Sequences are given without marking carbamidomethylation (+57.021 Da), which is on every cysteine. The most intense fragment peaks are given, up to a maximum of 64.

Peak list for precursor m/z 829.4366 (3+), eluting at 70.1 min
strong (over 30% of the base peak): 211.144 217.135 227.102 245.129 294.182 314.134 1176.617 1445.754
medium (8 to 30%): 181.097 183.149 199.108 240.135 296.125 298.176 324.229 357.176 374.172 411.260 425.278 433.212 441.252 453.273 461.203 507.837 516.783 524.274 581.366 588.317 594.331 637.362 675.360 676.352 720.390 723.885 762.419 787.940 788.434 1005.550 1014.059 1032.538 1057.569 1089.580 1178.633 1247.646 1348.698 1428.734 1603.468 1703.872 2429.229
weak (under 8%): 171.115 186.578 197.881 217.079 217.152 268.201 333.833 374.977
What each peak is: 171.12 [internal PT-CO] | 181.10 [internal PT-H2O] | 183.15 [internal PL-CO] | 199.11 [internal PT] | 211.14 [internal PL] | 217.14 [a2] | 227.10 [internal PE] | 245.13 [b2] | 294.18 [y2] | 296.13 [internal PES-H2O] | 298.18 [internal SPL] | 314.13 [internal PES] | 324.23 [internal PLI] | 357.18 [internal PTAS] | 374.17 [b3] | 411.26 [internal SPLI] | 433.21 [a4] | 441.25 [y3] | 453.27 [internal PLIE] | 461.20 [b4] | 516.78 [y8^2] | 524.27 [internal PESPL] | 581.37 [internal PLIEK] | 588.32 [y4] | 675.36 [y5] | 788.43 [y6] | 1089.58 [y9] | 1176.62 [y10] | 1247.65 [y11] | 1348.70 [y12] | 1428.73 [y13-NH3] | 1445.75 [y13]
Top candidate: FPESPLIEKPTASGPFISFFFK
Confidence in the match: near certain
PTMs: none
Chemical formula: C123H176N24O31
Source protein: arginine--tRNA ligase (FUG_LOCUS323953, A0A4E9DTH3)
Residues: 631-652
Species: Gibberella zeae
Stretches of unproven order: F1-P2, P5-K9, P15-F16, F21-K22

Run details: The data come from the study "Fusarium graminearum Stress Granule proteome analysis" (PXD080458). The sample comes from Fusarium graminearum. Proteolysis was carried out with trypsin. The spectra were recorded on Q Exactive.